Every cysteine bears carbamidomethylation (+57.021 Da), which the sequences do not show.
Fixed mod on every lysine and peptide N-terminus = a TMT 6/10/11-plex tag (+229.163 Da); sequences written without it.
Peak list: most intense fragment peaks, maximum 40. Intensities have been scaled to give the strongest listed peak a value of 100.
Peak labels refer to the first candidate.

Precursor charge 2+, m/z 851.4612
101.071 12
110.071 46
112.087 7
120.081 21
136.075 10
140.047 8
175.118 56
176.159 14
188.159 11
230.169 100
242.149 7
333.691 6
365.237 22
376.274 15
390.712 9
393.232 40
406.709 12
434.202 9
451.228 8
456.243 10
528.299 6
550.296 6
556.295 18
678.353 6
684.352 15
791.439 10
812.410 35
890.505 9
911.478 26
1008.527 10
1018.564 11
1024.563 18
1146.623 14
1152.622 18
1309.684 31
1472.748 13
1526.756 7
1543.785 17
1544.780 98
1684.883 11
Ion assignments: 101.07 -> Imm-Q, 112.09 -> Imm-R-NH3, 120.08 -> Imm-F, 136.08 -> Imm-Y, 175.12 -> y1+, 230.17 -> intact tag, 242.15 -> int LQ, 365.24 -> a1+, 393.23 -> b1+, 434.20 -> y3-NH3+, 451.23 -> y3+, 528.30 -> a2+, 550.30 -> y4+, 556.30 -> b2+, 678.35 -> y5+, 684.35 -> b3+, 791.44 -> y6+, 812.41 -> b4+, 890.51 -> y7+, 911.48 -> b5+, 1018.56 -> y8+, 1024.56 -> b6+, 1146.62 -> y9+, 1152.62 -> b7+, 1309.68 -> y10+
Best match: YYQQVLQVFER - 0.99
Mods: only the fixed ones | Chemical formula: C77[13C]4H121N18[15N]O21 | Theoretical neutral mass: 1700.9089 Da | Error: -0.6 ppm | Observed mass: 1700.908 Da

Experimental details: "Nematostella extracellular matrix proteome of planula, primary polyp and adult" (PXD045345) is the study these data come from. Sample: Nematostella vectensis. Conditions of this sample: material: decellularized mesoglea (extracellular matrix). The protease used was trypsin. The mass spectrometer used for acquisition was Q Exactive.